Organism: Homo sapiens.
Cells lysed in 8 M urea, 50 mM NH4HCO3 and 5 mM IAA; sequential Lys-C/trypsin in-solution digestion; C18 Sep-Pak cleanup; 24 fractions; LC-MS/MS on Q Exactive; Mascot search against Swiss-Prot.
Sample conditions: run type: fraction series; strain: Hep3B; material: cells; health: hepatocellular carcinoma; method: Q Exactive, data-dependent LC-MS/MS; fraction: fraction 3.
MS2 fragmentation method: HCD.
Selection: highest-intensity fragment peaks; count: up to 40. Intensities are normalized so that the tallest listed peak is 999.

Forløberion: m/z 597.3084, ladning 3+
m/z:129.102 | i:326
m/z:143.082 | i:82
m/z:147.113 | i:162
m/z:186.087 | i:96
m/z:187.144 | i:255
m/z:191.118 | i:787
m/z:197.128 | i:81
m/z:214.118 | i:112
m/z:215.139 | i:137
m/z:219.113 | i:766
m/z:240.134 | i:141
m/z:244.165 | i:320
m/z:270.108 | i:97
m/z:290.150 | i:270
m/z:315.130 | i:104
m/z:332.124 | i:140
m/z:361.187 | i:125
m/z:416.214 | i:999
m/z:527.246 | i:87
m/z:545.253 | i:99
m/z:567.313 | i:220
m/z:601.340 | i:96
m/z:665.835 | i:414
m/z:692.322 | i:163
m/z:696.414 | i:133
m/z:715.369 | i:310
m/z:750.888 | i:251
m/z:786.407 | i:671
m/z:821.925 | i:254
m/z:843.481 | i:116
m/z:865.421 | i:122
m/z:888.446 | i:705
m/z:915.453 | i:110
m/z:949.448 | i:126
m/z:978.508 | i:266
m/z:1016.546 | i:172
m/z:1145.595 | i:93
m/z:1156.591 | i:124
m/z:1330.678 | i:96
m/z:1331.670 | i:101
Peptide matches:
#1 FAAAVGQEKPVFEPGDK [firm, 99%]
Molecular formula: C82H124N20O25 | Explained intensity: 73% | Cleavages seen: 11 of 16 | Protein: Protein KRI1 homolog (KRI1, Q8N9T8) | Residues: 482-498 | Organism: Homo sapiens | Measured neutral mass: 1788.903 Da | Residues whose order the peaks leave open: G6-E8, P10-V11, P14-D16
Assigned peaks: 129.102 y1-H2O; 143.082 AA internal; 147.113 y1; 186.087 GQ internal; 191.118 a2; 197.128 PV internal; 214.118 AAA internal; 219.113 b2; 270.108 PGD internal; 290.150 b3; 315.130 GQE internal; 361.187 b4; 416.214 y4; 527.246 y5-H2O; 545.253 y5; 665.835 y12++; 692.322 y6; 715.369 y13++; 750.888 y14++; 786.407 y15++; 821.925 y16++; 888.446 y8; 1016.546 y9